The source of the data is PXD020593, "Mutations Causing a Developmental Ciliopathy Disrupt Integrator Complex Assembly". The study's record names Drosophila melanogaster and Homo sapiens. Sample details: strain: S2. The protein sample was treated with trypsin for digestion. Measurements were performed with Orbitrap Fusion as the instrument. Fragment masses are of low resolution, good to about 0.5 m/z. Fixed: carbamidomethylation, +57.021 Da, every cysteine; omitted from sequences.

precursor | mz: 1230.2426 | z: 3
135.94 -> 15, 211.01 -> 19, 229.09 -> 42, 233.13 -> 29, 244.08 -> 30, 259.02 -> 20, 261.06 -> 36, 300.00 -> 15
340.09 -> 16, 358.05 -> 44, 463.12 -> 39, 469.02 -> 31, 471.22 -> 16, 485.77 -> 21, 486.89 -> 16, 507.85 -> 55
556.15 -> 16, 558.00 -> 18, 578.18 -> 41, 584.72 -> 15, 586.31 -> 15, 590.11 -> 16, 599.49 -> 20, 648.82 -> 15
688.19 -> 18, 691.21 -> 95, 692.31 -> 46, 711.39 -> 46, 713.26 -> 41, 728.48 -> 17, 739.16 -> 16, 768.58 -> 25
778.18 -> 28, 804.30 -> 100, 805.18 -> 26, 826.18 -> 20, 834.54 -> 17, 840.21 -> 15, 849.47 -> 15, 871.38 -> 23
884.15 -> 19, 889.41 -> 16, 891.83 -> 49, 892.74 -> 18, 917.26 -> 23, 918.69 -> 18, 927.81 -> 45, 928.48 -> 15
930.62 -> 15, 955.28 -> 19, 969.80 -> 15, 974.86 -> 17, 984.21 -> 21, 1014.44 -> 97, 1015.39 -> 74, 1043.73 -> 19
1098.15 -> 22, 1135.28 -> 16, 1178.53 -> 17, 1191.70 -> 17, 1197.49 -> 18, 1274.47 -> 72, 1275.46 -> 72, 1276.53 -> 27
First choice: SGDEDIAHASDVVEELDAIDADFPYPLILDSNSR
P(correct): 99%
Chemical formula: C159H242N40O61
Theoretical neutral mass: 3687.7064 Da
Share of listed intensity explained: 62%
Bonds covered: 16 of 33
Protein match: Mesoderm-expressed 2, isoform B (Mes2, Q9VNP3)
Protein positions: 287-320
Annotation:
m/z 135.94: imm. Y
m/z 244.08: y2-H2O
m/z 358.05: y3-H2O
m/z 463.12: y4
m/z 507.85: y9++
m/z 578.18: y5
m/z 648.82: b13++
m/z 688.19: b7
m/z 691.21: y6
m/z 692.31: y6 isotope
m/z 711.39: y12++
m/z 713.26: b14++
m/z 778.18: b15++
m/z 804.30: y7
m/z 805.18: y7 isotope
m/z 834.54: b16++
m/z 891.83: b17++
m/z 917.26: y8
m/z 927.81: b18++
m/z 955.28: a10
m/z 974.86: b19-H2O++
m/z 984.21: b19++
m/z 1014.44: y9
m/z 1015.39: y9 isotope
m/z 1197.49: b12 or y21++
m/z 1274.47: y11
m/z 1275.46: y11 isotope